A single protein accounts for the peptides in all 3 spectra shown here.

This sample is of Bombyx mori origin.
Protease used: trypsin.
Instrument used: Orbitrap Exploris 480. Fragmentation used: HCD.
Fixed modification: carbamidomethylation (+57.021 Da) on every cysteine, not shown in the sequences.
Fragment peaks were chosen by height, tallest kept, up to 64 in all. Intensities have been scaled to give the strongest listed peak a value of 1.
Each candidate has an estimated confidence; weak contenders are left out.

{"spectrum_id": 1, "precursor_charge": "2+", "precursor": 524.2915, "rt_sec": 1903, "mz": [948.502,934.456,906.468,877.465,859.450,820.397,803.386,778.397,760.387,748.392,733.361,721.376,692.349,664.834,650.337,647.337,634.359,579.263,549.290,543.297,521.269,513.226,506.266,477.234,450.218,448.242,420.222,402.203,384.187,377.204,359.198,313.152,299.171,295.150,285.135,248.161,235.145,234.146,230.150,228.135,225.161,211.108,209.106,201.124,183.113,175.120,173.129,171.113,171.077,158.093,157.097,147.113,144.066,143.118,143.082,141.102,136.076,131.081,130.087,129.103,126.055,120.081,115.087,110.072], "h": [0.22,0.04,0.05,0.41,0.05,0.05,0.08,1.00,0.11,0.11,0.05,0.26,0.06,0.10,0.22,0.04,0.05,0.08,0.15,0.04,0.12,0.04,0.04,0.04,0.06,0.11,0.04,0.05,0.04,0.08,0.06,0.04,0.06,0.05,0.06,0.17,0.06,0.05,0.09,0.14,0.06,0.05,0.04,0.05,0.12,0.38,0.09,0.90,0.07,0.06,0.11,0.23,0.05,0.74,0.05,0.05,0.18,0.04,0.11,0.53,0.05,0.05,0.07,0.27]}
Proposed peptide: VAVGATTAETK [very likely, 90%]
Interpreted peaks: 147.113 is y1; 248.161 is y2; 377.204 is y3; 448.242 is y4; 549.290 is y5; 650.337 is y6; 721.376 is y7; 778.397 is y8; 877.465 is y9; 948.502 is y10; 171.113 is b2; 129.103 is y1-H2O; 130.087 is y1-NH3; 230.150 is y2-H2O; 359.198 is y3-H2O; 760.387 is y8-H2O; 859.450 is y9-H2O; 143.118 is a2; 157.097 is internal-VG; 228.135 is internal-AVG; 299.171 is internal-AVGA

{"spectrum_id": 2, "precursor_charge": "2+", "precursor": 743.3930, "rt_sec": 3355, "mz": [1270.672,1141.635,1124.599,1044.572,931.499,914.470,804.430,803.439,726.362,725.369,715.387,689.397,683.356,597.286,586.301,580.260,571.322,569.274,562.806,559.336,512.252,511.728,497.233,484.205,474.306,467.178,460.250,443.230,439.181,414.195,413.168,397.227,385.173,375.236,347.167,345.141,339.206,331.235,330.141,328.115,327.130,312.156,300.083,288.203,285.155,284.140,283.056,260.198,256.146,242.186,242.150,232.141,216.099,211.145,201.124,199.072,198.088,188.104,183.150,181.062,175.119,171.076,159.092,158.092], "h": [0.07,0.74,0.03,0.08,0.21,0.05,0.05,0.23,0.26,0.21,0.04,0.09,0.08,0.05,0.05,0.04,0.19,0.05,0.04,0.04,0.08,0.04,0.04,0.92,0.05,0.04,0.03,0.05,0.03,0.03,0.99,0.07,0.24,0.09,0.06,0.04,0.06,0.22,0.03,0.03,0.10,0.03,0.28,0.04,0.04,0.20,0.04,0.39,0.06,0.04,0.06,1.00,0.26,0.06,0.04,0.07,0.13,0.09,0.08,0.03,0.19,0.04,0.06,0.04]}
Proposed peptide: NTEPLQNSQVSLR [very likely, 90%]
Interpreted peaks: 175.119 is y1; 288.203 is y2; 375.236 is y3; 474.306 is y4; 689.397 is y6; 803.439 is y7; 931.499 is y8; 1141.635 is y10; 571.322 is y10++; 1270.672 is y11; 216.099 is b2; 345.141 is b3; 158.092 is y1-NH3; 914.470 is y8-NH3; 1124.599 is y10-NH3; 562.806 is y10-NH3++; 198.088 is b2-H2O; 199.072 is b2-NH3; 327.130 is b3-H2O; 328.115 is b3-NH3; 188.104 is a2; 330.141 is internal-QNS; 339.206 is internal-PLQ; 443.230 is internal-LQNS

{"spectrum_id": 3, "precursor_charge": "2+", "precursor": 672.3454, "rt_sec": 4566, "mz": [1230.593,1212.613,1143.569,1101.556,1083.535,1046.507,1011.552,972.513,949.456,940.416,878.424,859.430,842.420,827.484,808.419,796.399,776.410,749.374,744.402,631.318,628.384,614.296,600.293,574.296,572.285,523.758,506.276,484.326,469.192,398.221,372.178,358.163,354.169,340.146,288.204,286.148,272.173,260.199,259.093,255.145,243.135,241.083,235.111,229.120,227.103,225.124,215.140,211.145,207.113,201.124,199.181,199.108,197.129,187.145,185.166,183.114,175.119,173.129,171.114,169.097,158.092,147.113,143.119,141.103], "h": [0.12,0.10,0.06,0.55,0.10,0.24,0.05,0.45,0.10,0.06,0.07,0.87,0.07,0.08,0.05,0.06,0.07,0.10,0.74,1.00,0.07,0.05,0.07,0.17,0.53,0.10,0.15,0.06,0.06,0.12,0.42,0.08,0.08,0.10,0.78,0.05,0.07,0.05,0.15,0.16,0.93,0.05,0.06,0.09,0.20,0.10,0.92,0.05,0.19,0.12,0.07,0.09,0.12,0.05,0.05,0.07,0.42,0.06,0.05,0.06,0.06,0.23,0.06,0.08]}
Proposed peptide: LEELDLGGNDIR [near certain, 99%]
Interpreted peaks: 175.119 is y1; 288.204 is y2; 574.296 is y5; 631.318 is y6; 744.402 is y7; 859.430 is y8; 972.513 is y9; 1101.556 is y10; 1230.593 is y11; 243.135 is b2; 372.178 is b3; 600.293 is b5; 158.092 is y1-NH3; 614.296 is y6-NH3; 225.124 is b2-H2O; 354.169 is b3-H2O; 215.140 is a2; 143.119 is internal-LG-CO; 171.114 is internal-LG; 201.124 is internal-LD-CO; 229.120 is internal-LD; 241.083 is internal-EE-H2O; 259.093 is internal-EE; 358.163 is internal-ELD

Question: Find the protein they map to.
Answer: LRRNT domain-containing protein (101745303, A0A8R1WKU5).

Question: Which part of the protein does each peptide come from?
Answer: LEELDLGGNDIR (201-212), NTEPLQNSQVSLR (320-332), VAVGATTAETK (361-371).

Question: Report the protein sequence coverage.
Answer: In residues: 36 of 438, or 8%.